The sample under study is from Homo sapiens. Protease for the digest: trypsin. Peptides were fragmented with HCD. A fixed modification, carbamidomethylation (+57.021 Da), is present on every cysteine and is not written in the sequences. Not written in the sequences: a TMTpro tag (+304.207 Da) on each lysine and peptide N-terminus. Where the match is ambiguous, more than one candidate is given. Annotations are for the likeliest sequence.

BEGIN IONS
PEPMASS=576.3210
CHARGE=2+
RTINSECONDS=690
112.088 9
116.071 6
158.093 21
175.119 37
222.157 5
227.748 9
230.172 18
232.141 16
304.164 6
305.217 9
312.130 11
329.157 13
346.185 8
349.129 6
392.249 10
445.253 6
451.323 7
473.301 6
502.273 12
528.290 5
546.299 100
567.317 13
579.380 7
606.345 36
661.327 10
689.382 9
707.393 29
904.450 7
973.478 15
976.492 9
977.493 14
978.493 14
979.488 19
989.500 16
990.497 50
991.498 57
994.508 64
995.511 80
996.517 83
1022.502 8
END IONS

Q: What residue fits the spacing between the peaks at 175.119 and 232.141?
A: The observed gap, 57.022, agrees with the residue mass of glycine (G), 57.021.

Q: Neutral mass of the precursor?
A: 1150.627 Da, found by subtracting 1.00728 from the m/z and multiplying the difference by 2.

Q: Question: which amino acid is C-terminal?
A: Residue: arginine (R).

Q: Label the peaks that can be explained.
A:
175.119,y1
232.141,y2
346.185,y3
445.253,y4
546.299,y5
661.327,y6
392.249,b1
606.345,b3
707.393,b4
158.093,y1-NH3
329.157,y3-NH3
528.290,y5-H2O
473.301,b2-H2O
689.382,b4-H2O
567.317,parent-H2O 2+
112.088,Imm-R-NH3
305.217,intact tag

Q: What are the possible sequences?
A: SVDTVNGR
Match confidence: high, 99%
Also possible: n/a

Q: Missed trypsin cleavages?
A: No missed cleavages.

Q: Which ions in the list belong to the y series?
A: y1, y2, y3, y4, y5 and y6.

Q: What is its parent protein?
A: Inositol polyphosphate-4-phosphatase type I A (INPP4A, Q96PE3), residues 186 to 193.

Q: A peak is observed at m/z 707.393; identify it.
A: You are looking at b4 at m/z 707.393, which corresponds to the first 4 residues (SVDT), charge 1+.